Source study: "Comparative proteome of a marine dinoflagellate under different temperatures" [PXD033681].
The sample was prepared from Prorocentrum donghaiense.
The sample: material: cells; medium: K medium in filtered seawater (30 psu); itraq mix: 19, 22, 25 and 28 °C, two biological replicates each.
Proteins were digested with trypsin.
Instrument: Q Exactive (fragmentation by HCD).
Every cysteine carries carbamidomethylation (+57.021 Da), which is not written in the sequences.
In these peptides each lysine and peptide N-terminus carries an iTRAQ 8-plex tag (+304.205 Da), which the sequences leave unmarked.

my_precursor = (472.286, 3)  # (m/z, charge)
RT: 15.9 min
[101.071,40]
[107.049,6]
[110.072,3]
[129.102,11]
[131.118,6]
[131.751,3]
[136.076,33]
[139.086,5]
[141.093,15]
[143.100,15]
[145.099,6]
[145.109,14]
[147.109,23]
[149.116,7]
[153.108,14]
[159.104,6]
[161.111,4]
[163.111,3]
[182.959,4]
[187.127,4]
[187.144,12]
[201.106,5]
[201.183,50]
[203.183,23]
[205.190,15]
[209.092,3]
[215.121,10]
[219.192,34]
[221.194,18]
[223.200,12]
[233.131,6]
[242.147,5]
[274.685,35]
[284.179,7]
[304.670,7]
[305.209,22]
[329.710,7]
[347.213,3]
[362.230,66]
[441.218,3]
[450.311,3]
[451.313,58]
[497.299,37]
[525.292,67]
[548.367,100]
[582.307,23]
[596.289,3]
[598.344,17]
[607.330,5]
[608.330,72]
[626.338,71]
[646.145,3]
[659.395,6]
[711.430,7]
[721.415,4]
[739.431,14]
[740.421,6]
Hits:
1. GYTLQPK - confident, 98%
Molecular formula: C51[13C]14H107N15[15N]2O17; Share of listed intensity explained: 60%; Cleavages seen: 5 of 6; Neutral mass: 1413.836 Da; Order not shown by the fragments: L4-Q5
Explained peaks: 101.07 is immonium Q | 136.08 is immonium Y | 242.15 is int LQ | 274.69 is y2^2 | 305.21 is whole tag | 362.23 is b1 | 451.31 is y1 | 497.30 is a2 | 525.29 is b2 | 548.37 is y2 | 598.34 is a3 | 608.33 is b3-H2O | 626.34 is b3 | 659.40 is y3-NH3 | 721.42 is b4-H2O